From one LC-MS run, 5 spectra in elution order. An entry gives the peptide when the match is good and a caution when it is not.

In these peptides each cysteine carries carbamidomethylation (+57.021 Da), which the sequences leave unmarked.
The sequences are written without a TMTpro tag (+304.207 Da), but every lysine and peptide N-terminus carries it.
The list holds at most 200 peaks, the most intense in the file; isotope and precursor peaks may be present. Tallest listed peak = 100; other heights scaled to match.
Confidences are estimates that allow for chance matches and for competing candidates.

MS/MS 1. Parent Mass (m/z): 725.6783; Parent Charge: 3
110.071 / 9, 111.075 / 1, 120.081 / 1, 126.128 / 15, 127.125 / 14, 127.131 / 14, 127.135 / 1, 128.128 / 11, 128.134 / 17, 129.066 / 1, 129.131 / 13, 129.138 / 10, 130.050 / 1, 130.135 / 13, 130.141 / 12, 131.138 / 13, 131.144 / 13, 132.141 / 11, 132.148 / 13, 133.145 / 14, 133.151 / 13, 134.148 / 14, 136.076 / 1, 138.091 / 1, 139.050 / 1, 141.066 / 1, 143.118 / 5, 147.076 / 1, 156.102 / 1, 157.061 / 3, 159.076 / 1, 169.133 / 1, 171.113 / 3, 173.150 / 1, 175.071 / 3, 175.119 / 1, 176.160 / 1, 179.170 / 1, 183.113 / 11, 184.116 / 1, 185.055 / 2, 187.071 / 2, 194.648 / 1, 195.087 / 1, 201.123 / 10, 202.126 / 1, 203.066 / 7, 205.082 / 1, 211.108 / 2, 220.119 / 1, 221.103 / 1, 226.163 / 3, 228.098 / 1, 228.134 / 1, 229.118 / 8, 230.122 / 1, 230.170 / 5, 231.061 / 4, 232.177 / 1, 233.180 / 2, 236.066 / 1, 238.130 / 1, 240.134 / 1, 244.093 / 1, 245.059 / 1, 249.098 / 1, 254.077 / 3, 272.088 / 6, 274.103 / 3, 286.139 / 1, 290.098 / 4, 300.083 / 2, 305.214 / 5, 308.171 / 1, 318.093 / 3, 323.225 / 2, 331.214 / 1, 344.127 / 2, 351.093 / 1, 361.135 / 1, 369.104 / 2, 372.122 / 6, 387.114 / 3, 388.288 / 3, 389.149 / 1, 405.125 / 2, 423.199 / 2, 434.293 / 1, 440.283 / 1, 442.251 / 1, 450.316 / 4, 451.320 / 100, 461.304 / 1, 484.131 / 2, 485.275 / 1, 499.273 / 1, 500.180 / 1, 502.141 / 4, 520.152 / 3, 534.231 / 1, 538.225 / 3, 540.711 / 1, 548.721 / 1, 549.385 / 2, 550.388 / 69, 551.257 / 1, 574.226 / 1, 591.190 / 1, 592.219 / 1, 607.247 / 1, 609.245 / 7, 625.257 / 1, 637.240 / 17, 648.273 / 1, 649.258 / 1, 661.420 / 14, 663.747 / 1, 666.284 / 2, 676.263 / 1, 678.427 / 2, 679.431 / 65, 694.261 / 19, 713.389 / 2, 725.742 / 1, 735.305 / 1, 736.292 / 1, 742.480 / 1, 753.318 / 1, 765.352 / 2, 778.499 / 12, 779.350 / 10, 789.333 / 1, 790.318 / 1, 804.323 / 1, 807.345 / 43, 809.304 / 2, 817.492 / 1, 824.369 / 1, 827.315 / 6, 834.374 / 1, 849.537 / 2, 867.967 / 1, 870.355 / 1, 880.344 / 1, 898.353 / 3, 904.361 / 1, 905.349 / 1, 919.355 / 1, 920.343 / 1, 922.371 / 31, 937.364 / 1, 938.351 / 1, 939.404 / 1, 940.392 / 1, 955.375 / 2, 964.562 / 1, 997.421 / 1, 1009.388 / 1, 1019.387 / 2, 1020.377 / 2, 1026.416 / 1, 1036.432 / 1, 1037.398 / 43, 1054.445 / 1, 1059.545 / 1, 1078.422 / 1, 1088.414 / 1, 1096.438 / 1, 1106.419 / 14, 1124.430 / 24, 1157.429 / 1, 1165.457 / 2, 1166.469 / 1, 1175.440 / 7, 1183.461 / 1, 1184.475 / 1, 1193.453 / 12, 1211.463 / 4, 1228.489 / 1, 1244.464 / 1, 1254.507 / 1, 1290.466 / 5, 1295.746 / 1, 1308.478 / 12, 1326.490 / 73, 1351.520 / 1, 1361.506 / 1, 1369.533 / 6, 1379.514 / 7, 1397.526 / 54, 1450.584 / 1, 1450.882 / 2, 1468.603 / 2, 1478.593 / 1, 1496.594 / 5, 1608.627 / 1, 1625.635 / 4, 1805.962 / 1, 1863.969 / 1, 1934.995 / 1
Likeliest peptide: no reliable match

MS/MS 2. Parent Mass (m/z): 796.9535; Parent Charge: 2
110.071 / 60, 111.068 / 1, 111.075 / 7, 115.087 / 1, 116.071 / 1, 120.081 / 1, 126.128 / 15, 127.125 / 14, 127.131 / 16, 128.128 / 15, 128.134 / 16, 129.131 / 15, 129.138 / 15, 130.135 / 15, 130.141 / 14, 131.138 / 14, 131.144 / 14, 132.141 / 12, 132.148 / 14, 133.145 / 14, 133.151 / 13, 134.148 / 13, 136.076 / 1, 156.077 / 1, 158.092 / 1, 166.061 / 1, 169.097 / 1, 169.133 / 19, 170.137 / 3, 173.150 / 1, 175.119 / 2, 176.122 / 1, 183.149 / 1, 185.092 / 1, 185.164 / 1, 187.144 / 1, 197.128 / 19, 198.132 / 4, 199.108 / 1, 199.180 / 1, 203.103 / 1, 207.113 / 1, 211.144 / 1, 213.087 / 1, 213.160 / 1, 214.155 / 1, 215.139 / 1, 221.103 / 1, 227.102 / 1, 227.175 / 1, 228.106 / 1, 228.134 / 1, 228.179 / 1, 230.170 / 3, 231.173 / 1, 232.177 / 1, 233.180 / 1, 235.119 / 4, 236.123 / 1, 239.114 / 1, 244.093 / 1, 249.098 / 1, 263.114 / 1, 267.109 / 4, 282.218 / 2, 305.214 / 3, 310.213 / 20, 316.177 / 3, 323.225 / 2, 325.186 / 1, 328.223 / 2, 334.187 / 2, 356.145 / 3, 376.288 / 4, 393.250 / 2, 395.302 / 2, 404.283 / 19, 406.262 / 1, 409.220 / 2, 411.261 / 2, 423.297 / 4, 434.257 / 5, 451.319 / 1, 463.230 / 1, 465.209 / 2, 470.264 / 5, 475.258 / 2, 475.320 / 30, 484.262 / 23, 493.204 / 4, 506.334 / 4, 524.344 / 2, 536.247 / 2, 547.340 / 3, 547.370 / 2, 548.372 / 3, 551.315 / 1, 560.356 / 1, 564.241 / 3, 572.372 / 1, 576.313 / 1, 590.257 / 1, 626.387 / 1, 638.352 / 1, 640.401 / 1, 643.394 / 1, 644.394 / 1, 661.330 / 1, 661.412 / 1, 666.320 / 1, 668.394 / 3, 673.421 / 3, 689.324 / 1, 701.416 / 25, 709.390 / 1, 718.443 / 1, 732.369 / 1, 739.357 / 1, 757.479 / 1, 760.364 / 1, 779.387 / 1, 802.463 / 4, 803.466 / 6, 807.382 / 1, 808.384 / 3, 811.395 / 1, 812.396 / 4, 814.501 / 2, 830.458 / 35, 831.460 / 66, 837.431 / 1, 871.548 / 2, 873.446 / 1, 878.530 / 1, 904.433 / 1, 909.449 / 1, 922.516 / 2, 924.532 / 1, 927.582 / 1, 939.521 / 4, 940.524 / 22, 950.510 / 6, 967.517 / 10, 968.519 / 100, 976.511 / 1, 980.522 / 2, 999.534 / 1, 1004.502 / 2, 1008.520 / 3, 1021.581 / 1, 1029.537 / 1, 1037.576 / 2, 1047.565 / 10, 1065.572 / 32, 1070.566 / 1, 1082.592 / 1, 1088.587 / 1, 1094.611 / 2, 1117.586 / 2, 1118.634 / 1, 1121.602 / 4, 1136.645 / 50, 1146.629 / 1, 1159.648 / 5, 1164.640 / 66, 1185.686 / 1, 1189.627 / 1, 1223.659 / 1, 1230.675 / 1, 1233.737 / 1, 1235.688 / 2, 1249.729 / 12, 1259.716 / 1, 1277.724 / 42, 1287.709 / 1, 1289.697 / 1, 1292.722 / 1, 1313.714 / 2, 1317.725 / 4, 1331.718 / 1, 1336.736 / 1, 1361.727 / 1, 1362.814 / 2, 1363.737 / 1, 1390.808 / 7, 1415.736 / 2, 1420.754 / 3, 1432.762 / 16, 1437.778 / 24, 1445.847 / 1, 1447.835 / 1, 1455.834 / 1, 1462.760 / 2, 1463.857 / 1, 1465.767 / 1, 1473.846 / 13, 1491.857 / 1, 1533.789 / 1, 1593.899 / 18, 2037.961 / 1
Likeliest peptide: no peptide assigned

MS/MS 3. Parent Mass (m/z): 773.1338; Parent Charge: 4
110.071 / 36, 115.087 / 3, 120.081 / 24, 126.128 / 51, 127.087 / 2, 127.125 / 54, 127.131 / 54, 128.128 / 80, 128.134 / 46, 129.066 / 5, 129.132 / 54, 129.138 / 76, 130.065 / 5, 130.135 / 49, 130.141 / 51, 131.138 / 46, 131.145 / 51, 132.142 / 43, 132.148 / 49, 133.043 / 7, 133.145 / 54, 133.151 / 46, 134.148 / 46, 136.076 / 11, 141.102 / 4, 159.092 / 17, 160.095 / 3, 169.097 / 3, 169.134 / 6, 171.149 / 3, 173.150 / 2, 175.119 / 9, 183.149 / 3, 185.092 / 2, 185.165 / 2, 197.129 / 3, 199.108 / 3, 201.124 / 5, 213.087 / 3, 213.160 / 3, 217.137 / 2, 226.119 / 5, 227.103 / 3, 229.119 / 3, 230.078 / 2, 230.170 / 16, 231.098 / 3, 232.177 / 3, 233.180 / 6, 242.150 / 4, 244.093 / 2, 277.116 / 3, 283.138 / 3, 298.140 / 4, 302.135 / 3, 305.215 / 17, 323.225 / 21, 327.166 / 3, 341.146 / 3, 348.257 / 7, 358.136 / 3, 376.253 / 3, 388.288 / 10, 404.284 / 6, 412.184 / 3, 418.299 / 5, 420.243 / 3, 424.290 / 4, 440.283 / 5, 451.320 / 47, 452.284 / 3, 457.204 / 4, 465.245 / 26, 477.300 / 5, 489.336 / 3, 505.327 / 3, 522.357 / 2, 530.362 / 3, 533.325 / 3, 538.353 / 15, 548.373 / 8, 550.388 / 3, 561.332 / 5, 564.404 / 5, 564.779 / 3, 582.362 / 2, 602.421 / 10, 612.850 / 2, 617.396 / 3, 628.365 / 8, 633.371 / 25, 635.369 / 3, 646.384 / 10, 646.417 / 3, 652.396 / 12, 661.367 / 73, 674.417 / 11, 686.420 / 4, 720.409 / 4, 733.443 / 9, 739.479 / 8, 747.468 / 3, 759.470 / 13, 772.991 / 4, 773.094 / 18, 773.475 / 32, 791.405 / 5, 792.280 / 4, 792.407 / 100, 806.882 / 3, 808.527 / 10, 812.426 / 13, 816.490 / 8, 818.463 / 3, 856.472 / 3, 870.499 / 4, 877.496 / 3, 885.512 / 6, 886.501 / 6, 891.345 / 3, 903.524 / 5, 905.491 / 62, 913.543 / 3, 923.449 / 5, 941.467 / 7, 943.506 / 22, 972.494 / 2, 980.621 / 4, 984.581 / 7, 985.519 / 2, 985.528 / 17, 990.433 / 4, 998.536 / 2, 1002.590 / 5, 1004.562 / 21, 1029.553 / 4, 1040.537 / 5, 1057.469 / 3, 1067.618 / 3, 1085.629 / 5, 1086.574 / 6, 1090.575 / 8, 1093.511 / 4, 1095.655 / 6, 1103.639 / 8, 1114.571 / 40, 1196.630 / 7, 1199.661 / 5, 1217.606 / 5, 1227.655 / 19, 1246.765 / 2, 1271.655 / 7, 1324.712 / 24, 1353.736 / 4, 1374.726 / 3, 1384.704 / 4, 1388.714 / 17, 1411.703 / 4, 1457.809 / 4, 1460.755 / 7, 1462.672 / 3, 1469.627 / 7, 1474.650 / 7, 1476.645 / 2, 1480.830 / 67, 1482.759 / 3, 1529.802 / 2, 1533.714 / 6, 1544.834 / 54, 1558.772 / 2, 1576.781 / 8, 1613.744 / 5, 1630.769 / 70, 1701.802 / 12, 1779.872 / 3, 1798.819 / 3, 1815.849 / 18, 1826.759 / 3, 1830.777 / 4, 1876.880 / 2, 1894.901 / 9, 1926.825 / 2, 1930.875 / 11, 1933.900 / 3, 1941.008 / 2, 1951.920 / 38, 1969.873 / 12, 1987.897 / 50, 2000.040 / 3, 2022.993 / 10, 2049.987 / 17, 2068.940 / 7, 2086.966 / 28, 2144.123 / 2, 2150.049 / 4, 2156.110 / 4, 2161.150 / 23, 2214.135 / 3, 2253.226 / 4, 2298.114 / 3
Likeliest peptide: unidentified

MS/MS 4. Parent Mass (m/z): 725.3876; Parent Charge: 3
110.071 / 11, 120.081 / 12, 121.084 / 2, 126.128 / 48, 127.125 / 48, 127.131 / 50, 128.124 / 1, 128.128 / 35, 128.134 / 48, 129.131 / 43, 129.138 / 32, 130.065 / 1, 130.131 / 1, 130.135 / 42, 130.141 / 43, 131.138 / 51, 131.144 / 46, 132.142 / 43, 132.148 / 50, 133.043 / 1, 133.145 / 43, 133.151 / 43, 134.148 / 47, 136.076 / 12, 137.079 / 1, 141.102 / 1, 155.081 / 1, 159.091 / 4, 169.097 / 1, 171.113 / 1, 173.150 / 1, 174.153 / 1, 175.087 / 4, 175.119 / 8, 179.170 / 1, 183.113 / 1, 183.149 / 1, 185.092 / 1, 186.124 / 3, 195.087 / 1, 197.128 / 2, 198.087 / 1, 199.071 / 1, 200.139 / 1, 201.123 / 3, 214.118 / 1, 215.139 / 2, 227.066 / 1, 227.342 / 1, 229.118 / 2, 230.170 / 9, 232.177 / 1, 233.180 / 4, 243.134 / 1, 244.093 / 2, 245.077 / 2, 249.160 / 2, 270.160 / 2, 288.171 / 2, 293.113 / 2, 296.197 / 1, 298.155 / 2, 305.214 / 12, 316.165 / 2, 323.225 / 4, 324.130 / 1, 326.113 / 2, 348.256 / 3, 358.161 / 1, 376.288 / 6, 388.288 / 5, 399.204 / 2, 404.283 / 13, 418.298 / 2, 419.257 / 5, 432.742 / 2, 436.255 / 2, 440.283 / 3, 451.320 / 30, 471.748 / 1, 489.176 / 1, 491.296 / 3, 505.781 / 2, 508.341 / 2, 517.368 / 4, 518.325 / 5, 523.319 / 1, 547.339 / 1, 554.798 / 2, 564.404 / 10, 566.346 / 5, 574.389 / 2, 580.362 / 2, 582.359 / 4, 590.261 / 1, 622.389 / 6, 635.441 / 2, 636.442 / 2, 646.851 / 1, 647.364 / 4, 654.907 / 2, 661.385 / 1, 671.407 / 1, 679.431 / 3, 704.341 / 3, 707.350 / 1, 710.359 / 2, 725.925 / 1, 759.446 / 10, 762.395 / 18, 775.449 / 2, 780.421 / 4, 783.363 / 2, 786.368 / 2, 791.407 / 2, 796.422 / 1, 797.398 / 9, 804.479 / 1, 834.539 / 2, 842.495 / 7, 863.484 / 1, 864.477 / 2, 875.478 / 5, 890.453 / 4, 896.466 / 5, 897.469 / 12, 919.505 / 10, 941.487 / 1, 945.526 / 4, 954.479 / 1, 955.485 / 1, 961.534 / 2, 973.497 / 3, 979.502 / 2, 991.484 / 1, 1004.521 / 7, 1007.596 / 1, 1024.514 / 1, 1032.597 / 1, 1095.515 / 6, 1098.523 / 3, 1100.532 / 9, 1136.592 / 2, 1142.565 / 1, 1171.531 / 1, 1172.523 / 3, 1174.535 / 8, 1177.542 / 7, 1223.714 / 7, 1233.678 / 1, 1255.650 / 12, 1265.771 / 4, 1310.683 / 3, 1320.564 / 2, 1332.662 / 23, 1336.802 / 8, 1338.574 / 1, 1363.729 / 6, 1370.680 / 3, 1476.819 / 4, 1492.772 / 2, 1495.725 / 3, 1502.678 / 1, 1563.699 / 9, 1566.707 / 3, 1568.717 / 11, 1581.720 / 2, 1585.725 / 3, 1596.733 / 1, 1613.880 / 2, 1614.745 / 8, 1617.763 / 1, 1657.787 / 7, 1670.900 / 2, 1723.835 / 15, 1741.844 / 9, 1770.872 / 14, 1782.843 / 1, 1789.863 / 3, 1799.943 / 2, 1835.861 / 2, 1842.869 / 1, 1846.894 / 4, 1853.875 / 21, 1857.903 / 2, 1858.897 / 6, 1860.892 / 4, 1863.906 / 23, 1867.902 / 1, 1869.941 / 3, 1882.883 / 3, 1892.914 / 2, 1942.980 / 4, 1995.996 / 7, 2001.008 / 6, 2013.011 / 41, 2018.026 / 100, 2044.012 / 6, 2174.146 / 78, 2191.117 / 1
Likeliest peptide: no confident match

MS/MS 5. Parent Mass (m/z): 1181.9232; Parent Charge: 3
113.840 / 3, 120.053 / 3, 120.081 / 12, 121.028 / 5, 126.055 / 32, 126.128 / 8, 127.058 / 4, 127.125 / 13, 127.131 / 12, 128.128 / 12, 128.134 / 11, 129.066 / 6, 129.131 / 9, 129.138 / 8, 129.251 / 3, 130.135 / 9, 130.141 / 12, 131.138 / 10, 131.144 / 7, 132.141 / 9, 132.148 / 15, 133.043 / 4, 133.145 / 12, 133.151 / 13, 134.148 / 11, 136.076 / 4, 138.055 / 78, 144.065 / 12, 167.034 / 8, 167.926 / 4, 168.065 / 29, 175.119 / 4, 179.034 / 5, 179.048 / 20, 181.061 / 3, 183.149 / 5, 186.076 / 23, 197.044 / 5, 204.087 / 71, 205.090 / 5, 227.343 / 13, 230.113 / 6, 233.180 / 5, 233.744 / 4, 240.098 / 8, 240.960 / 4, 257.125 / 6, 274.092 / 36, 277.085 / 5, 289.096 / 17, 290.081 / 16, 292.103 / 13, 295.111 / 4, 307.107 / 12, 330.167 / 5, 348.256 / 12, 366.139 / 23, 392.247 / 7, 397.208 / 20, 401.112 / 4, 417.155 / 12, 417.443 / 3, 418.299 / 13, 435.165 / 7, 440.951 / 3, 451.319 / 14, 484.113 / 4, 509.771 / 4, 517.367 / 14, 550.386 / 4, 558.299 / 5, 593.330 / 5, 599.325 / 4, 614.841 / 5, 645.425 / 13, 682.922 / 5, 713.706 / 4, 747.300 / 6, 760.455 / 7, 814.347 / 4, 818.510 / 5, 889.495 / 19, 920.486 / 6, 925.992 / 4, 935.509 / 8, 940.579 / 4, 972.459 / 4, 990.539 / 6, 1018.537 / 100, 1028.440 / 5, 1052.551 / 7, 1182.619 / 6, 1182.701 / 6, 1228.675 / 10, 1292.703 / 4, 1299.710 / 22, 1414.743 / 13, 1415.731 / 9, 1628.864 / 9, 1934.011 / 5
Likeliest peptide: none found

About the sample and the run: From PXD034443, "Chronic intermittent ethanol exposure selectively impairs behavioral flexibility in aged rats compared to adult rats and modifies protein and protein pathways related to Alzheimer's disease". Organism(s): Rattus norvegicus. The sample: material: hippocampus; time: young adult (8 weeks old at start); tmt mix: ethanol gavage and water gavage rats; fraction: 23. The digestion used trypsin. The mass spectrometer was Q Exactive HF.